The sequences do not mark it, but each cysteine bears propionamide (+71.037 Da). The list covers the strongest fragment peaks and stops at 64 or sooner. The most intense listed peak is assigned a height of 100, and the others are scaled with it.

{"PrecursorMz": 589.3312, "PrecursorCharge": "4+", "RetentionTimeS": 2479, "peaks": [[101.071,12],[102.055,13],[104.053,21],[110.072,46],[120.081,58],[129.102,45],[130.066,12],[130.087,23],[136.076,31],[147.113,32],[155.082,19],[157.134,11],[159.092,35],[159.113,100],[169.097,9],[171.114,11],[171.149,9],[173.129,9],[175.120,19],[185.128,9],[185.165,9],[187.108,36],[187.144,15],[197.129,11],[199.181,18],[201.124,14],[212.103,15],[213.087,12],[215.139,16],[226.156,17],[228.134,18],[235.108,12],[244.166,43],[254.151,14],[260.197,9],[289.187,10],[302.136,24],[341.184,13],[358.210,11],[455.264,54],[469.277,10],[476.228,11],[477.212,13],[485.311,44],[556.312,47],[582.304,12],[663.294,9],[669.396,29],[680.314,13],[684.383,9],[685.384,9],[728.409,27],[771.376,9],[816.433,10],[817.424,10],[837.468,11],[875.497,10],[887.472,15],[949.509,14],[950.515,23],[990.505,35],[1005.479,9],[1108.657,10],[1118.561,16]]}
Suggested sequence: QIHDWPDLIKPGVSVITPNPK
Match probability: 50%
Next best: QIHDWPDLLKPGVSVITPNPK, 50%
The sequence fits with Ile and with Leu.
Annotated peaks for the leading candidate: a1+ 101.071 | imm H 110.072 | y1-H2O+ 129.102 | y1-NH3+ 130.087 | y1+ 147.113 | imm W 159.092 | y2-H2O+ 226.156 | y4++ 228.134 | y2+ 244.166 | internal PGV 254.151 | y3-NH3+ 341.184 | y3+ 358.210 | y4+ 455.264 | y9-NH3++ 469.277 | b4-H2O+ 476.228 | b4-NH3+ 477.212 | y5+ 556.312 | b5-NH3+ 663.294 | y6+ 669.396 | b5+ 680.314 | b17++ 950.515 | b8+ 1005.479 | y11+ 1108.657 | b9+ 1118.561

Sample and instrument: The proteins were cleaved with trypsin. The peptides were measured on Q Exactive.